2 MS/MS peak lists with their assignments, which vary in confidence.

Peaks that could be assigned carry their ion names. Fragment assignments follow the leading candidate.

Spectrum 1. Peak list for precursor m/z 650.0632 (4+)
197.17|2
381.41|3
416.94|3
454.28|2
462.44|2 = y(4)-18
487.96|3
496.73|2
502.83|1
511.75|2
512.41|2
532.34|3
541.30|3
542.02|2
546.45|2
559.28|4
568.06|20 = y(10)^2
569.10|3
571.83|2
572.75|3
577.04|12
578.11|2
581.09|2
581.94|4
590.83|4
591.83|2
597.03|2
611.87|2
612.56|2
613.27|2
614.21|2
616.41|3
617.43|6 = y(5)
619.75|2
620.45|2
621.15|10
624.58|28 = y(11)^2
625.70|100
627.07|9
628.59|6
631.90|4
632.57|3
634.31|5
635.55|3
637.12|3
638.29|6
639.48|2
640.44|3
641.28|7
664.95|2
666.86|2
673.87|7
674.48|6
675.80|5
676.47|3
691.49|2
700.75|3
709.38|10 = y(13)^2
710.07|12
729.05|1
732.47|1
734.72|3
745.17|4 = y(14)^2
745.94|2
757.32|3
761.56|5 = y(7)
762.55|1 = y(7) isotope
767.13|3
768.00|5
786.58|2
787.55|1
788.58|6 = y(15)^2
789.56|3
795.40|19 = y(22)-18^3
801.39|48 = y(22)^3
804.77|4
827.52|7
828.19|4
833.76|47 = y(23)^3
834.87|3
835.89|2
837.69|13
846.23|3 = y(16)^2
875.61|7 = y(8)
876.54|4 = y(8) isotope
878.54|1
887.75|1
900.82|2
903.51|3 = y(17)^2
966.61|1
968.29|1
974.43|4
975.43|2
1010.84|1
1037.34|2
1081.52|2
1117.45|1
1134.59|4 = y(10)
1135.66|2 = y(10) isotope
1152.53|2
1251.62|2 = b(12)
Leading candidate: VPTVEHEDDSAAVIC(cam)VNGSHVSFK (very likely, 90%)
PTMs: carbamidomethylation on C15
Intensity explained: 38%
Order not shown by the fragments: T3-E7, C15-V16, G18-S19, H20-K24

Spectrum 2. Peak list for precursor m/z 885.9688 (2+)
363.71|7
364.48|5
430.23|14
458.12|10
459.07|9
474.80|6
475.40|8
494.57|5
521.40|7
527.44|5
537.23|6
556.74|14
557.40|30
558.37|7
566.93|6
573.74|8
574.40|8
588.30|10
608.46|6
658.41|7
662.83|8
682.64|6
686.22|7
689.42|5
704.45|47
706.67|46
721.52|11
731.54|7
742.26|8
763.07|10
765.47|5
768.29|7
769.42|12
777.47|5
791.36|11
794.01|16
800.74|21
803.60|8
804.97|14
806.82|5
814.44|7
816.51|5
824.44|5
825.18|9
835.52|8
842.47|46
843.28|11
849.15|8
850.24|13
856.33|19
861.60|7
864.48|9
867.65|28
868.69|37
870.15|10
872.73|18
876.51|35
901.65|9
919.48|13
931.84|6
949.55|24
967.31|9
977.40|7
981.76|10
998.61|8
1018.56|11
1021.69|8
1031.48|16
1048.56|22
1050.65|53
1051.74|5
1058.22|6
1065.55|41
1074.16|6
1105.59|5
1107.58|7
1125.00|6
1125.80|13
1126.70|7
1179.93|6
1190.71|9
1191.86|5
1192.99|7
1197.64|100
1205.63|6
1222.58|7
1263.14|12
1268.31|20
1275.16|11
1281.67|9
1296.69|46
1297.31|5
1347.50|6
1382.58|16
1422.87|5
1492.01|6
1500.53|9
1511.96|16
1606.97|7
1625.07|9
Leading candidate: none found

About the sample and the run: Source organism: Saccharomyces cerevisiae. Alpha-factor G1 arrest, one synchronized cycle with stable isotope amino acid pulse labelling of new proteins, separation of mother and daughter cells, protein fractionation into up to 24 fractions, LC-MS/MS on LTQ Orbitrap. enzyme=trypsin. Measured on LTQ Orbitrap. Expect fragment mass errors of up to 0.5 m/z.